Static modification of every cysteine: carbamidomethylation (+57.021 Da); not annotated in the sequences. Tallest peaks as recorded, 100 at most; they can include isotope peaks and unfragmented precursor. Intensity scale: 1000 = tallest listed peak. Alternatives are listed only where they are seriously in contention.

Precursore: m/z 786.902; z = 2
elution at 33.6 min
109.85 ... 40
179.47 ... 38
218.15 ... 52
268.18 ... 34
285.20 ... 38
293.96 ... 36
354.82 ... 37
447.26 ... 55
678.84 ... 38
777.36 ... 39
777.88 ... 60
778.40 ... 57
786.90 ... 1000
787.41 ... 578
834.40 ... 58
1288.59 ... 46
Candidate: KRPLEDGQSDTQAK
Estimated confidence: fairly high
PTMs: none
Share of listed intensity explained: 89%
Backbone bonds with an ion: 5 of 13
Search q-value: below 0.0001
Measured neutral mass: 1571.789 Da
Assigned peaks: 218.15 = y2, 268.18 = b2-NH3, 285.20 = b2, 447.26 = y4, 777.36 = y7, 778.40 = p-NH3²⁺, 786.90 = p²⁺, 787.41 = p²⁺ isotope, 834.40 = y8, 1288.59 = y12

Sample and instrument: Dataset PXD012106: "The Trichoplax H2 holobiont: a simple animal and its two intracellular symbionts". Taxonomy: Trichoplax sp. H2. The sample: material: whole animals. The protease here was trypsin. The instrument in this experiment was Q Exactive; ions were fragmented by HCD.